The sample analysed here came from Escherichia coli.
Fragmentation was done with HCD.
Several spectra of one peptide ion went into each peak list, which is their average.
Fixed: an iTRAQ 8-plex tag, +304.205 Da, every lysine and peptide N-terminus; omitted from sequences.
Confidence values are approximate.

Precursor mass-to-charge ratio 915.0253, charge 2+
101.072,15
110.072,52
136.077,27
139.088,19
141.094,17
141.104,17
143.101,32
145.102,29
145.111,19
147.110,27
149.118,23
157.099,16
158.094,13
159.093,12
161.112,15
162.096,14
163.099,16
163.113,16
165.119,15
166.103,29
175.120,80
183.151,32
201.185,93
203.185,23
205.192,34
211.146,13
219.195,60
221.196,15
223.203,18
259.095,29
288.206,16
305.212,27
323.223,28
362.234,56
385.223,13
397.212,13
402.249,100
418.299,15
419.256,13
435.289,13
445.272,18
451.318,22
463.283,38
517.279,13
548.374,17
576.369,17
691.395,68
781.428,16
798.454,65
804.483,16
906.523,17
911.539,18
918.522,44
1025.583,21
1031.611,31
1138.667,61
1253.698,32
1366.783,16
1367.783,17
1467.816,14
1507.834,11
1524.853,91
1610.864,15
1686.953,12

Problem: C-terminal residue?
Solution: R = arginine.

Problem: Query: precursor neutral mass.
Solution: Evaluating 2 × (m/z − 1.00728) gives 1828.036 Da.

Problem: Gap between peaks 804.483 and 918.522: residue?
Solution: That is a gap of 114.039, so it matches asparagine (N) (residue mass 114.043).

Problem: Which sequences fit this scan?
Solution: GTIDLNLPLADNLR
Match probability: 99%

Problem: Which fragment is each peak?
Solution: {"175.12": "y1 +R", "288.21": "y2 +L", "402.25": "y3 +N", "517.28": "y4 +D", "798.45": "y7 +PLA", "911.54": "y8 +L", "1025.58": "y9 +N", "1138.67": "y10 +L", "1253.70": "y11 +D", "1366.78": "y12 +I", "1467.82": "y13 +T", "362.23": "b1 +G", "463.28": "b2 +T", "576.37": "b3 +I", "691.40": "b4 +D", "804.48": "b5 +L", "918.52": "b6 +N", "1031.61": "b7 +L", "158.09": "y1-NH3", "385.22": "y3-NH3", "781.43": "y7-NH3", "445.27": "b2-H2O", "435.29": "a2", "548.37": "a3", "906.52": "prec-NH3^2", "183.15": "int. LP-CO", "211.15": "int. LP", "397.21": "int. PLAD", "305.21": "intact tag", "1367.78": "y12+i"}

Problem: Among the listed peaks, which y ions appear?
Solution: y1, y2, y3, y4, y7, y8, y9, y10, y11, y12 and y13.